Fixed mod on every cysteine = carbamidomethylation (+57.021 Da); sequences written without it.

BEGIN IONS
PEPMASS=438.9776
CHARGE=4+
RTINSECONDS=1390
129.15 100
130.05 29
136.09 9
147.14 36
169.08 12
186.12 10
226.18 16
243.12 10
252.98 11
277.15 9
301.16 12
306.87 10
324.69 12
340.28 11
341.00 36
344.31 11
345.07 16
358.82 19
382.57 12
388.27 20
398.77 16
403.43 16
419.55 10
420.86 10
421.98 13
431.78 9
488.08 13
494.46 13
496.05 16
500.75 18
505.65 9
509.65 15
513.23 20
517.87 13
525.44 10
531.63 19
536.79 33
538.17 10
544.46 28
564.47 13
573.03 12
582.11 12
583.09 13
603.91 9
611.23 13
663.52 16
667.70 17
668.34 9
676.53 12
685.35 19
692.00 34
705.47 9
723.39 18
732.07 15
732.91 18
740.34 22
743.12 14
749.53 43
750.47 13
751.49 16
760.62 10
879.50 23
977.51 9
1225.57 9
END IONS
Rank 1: AGQNGYHHRTELNKK
Assignment confidence: 0.99
Modifications: none
Calculated monoisotopic mass: 1751.8816 Da
Measured neutral mass: 1751.881 Da
Explained peaks: 129.15 is b2; 136.09 is immonium Y; 147.14 is y1; 513.23 is y8²⁺; 582.11 is y9²⁺; 663.52 is y10²⁺; 692.00 is y11²⁺

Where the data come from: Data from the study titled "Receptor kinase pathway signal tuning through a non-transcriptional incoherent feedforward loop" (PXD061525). In terms of species, the sample is from Arabidopsis thaliana. Sample conditions: treatment: CLE45 peptide; material: seedlings; dose: 20 nM; time: 2 h treatment; extract: anti-GFP immunoprecipitate, MAKR5 gel band 60-100 kDa. Protease: trypsin. Mass spectrometer used: Orbitrap Fusion. Fragments were measured at unit resolution, so match them within 0.5 m/z.